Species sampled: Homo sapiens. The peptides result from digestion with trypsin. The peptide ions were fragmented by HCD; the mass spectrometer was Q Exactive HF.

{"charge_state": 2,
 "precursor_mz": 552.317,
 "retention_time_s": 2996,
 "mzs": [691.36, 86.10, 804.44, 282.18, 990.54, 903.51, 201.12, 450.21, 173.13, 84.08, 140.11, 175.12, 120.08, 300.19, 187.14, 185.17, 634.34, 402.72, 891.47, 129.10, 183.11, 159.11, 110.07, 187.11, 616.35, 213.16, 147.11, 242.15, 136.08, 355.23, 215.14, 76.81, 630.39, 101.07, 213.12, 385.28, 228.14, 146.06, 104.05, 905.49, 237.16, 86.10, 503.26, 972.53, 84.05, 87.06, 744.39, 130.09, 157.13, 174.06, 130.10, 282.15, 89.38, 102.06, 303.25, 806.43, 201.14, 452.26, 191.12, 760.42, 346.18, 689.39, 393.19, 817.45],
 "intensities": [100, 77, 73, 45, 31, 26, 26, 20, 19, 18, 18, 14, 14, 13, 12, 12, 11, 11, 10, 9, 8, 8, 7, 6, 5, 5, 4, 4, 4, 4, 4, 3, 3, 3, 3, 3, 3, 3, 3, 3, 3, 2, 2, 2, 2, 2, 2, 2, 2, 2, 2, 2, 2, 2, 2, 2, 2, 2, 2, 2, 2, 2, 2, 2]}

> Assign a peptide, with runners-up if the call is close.
ISVLGK[Propionyl]GSMR
Match probability: 90%
Other candidates: none close

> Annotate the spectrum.
Imm-L/I	86.10
Imm-M	104.05
SV-CO internal	159.11
a2	173.13
y1	175.12
b2-H2O	183.11
VL-CO internal	185.17
SV internal	187.11
b2	201.12
VL internal	213.16
GK[Propionyl] internal	242.15
b3-H2O	282.18
b3	300.19
y6²⁺	346.18
LGK[Propionyl] internal	355.23
y3	393.19
y7²⁺	402.72
y4	450.21
y8²⁺	452.26
y5	634.34
y6	691.36
y7	804.44
y8	903.51
y9-H2O	972.53
y9	990.54

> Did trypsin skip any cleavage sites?
Missed sites: 0.

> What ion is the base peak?
Ion y6 is the peak at m/z 691.36: the last 6 residues (GKGSMR), charge 1+.

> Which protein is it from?
KH domain-containing, RNA-binding, signal transduction-associated protein 1 (KHDRBS1, Q07666), residues 195 to 204.

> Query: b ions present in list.
b2 and b3.